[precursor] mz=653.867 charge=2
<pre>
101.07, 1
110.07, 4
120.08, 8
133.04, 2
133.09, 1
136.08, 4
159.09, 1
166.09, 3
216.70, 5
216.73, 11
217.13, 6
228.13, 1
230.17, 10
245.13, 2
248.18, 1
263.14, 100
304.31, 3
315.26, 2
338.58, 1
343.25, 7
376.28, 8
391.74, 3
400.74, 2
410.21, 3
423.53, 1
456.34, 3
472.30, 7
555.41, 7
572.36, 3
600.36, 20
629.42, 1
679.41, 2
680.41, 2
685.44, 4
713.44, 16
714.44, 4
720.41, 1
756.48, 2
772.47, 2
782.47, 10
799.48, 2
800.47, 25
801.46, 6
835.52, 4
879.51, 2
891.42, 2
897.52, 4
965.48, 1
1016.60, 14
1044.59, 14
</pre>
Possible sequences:
1. (tmt)-IEQLSPFPF (high, 85%)
2. (tmt)-LEQISPFPF (very low, 10%)
Modifications: a TMT 6/10/11-plex tag on the N-terminus | Formula: C61[13C]4H96N11[15N]O16 | Calculated mass: 1305.7172 Da | Backbone bonds with an ion: 8 of 8 | Order not fixed by the main ion series: none
Fragment ions, taking the likeliest candidate: 166.09 [y1+] | 263.14 [y2+] | 410.21 [y3+] | 343.25 [b1+] | 472.30 [b2+] | 600.36 [b3+] | 713.44 [b4+] | 800.47 [b5+] | 897.52 [b6+] | 1044.59 [b7+] | 245.13 [y2-H2O+] | 782.47 [b5-H2O+] | 879.51 [b6-H2O+] | 315.26 [a1+] | 572.36 [a3+] | 685.44 [a4+] | 1016.60 [a7+] | 101.07 [imm. Q] | 120.08 [imm. F] | 230.17 [whole tag]

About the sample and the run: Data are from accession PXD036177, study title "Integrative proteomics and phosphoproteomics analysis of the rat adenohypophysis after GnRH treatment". The sample was prepared from Rattus norvegicus. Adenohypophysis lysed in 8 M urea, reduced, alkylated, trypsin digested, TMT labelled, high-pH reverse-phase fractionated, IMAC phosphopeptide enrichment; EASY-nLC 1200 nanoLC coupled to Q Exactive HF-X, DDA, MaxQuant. Sample conditions: material: adenohypophysis; multiplexed conditions: negative control and GnRH (gonadorelin) treated. Protein digestion was performed with trypsin. Fragmentation used: HCD.